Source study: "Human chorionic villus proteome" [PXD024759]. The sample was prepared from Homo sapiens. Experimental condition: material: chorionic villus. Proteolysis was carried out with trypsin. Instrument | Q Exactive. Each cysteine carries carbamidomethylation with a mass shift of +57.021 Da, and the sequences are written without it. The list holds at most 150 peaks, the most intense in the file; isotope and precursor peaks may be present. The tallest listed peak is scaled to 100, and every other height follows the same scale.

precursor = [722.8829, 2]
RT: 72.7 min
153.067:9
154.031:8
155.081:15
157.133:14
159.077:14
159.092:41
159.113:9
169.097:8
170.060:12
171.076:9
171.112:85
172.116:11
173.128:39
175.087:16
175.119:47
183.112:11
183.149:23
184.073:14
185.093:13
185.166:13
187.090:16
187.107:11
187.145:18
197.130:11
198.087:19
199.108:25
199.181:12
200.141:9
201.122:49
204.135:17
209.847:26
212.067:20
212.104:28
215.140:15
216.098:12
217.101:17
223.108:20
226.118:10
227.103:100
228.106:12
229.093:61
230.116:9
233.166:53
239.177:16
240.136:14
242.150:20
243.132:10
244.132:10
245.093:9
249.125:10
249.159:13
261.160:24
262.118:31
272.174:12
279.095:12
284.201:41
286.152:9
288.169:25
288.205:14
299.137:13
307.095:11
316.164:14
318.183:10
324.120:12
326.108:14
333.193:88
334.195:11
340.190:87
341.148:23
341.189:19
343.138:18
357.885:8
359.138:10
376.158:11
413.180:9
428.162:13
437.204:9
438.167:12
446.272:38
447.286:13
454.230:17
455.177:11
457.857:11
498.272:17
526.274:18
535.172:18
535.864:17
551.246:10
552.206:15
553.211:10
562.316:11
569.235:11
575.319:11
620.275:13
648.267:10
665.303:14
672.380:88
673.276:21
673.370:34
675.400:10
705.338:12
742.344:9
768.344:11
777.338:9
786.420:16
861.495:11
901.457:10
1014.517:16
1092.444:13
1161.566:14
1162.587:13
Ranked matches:
#1 GIIFNNNPELWK, probability 0.99
Modifications: none
Monoisotopic mass: 1443.7510 Da
Precursor error: +0.1 ppm
Bonds covered: 8 of 11
Measured neutral mass: 1443.751 Da
Order not fixed by the main ion series: G1-I2, W11-K12
Peak identities: 333.193 is y2 | 672.380 is y5 | 340.190 is internal PEL | 171.112 is b2 | 284.201 is b3 | 159.092 is imm(W) | 446.272 is y3 | 341.148 is internal NPE | 343.138 is internal NNN | 454.230 is internal NPEL | 1014.517 is y8 | 786.420 is y6 | 316.164 is y2-NH3 | 1161.566 is y9 | 575.319 is y4 | 334.195 is y2 isotope | 172.116 is b2 isotope